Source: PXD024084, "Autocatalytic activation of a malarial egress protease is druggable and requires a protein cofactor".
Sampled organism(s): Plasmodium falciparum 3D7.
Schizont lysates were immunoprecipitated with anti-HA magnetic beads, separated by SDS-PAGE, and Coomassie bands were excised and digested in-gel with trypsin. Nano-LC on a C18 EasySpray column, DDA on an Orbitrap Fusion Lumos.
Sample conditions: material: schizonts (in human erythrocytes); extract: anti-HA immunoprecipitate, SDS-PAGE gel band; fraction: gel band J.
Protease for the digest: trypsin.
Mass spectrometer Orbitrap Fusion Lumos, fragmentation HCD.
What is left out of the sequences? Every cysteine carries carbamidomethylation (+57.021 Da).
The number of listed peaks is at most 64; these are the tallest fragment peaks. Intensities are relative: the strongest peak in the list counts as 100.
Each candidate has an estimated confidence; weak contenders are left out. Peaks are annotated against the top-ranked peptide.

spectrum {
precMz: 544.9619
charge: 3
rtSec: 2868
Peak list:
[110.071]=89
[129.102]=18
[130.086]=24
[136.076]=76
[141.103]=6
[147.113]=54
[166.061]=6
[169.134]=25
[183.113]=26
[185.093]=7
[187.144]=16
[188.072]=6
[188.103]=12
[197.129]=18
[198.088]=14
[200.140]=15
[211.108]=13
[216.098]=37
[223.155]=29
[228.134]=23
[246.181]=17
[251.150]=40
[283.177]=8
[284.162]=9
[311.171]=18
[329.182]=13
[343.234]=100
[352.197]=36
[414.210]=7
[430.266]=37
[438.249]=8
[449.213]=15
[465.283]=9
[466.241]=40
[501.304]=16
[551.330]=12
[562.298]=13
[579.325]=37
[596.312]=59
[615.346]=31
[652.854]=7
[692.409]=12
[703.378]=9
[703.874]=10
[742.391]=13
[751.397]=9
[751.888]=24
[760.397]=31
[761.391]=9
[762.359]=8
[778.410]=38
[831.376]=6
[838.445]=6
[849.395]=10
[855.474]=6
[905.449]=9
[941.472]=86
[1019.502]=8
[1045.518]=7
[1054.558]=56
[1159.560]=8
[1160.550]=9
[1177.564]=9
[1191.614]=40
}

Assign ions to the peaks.
110.071 → immonium H
129.102 → y1-H2O
130.086 → y1-NH3
136.076 → immonium Y
147.113 → y1
169.134 → int(PV-CO)
185.093 → int(SP)
188.103 → int(NT-CO)
197.129 → int(PV)
198.088 → int(NT-H2O)
200.140 → a2
211.108 → b2-NH3
216.098 → int(NT)
223.155 → int(IH-CO)
228.134 → b2
246.181 → y2
251.150 → int(IH)
284.162 → int(SPV)
311.171 → b3-H2O
329.182 → b3
343.234 → y3
352.197 → int(TIH)
430.266 → y4
465.283 → int(TIHI)
466.241 → int(NTIH)
501.304 → y5
551.330 → a5
562.298 → b5-NH3
579.325 → b5
596.312 → y10 2+
615.346 → y6
652.854 → y11 2+
692.409 → b6
703.378 → y12 2+
703.874 → y12 2+ iso1
751.397 → y13-H2O 2+
751.888 → y13-NH3 2+
760.397 → y13 2+
778.410 → y7
838.445 → b7-NH3
855.474 → b7
941.472 → y8
1054.558 → y9
1191.614 → y10

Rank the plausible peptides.
INTIHIYYNASPVK (99%)